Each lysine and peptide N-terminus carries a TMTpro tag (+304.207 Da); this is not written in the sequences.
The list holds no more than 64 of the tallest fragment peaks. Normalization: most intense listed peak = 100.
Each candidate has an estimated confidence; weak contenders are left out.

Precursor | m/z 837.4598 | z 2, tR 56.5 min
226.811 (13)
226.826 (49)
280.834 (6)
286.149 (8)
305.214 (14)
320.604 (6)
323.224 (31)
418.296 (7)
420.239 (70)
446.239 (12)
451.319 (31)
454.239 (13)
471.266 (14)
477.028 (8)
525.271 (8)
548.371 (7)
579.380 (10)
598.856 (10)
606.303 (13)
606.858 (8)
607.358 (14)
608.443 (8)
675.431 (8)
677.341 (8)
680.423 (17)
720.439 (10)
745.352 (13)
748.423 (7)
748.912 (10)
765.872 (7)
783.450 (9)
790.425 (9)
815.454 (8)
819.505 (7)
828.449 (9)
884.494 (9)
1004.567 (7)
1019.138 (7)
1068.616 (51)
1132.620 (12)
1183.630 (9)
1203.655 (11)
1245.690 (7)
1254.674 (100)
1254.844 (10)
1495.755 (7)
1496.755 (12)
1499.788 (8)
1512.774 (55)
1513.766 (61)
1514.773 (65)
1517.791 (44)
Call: N[+0.9840]ADALTLQAPAQR
Probability: 99%
Alternatives: n/a
Precursor mass error: -1.1 ppm | Bonds covered: 10 of 12 | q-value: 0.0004
Ions assigned:
226.811 (13) unknown
226.826 (49) unknown
280.834 (6) unknown
286.149 (8) y2-NH3
305.214 (14) cleaved tag
320.604 (6) unknown
323.224 (31) unknown
418.296 (7) unknown
420.239 (70) b1
446.239 (12) unknown
451.319 (31) unknown
454.239 (13) y4-NH3
471.266 (14) y4
477.028 (8) unknown
525.271 (8) y5-NH3
548.371 (7) unknown
579.380 (10) unknown
598.856 (10) unknown
606.303 (13) b3
606.858 (8) unknown
607.358 (14) unknown
608.443 (8) unknown
675.431 (8) unknown
677.341 (8) b4
680.423 (17) unknown
720.439 (10) unknown
745.352 (13) unknown
748.423 (7) unknown
748.912 (10) unknown
765.872 (7) unknown
783.450 (9) y7
790.425 (9) b5
815.454 (8) unknown
819.505 (7) unknown
828.449 (9) precursor-H2O++
884.494 (9) y8
1004.567 (7) b7
1019.138 (7) unknown
1068.616 (51) y10
1132.620 (12) b8
1183.630 (9) y11
1203.655 (11) b9
1245.690 (7) unknown
1254.674 (100) y12
1254.844 (10) unknown
1495.755 (7) unknown
1496.755 (12) unknown
1499.788 (8) b12
1512.774 (55) unknown
1513.766 (61) unknown
1514.773 (65) unknown
1517.791 (44) unknown

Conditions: Digested with trypsin. The peptides were measured on Orbitrap Fusion Lumos.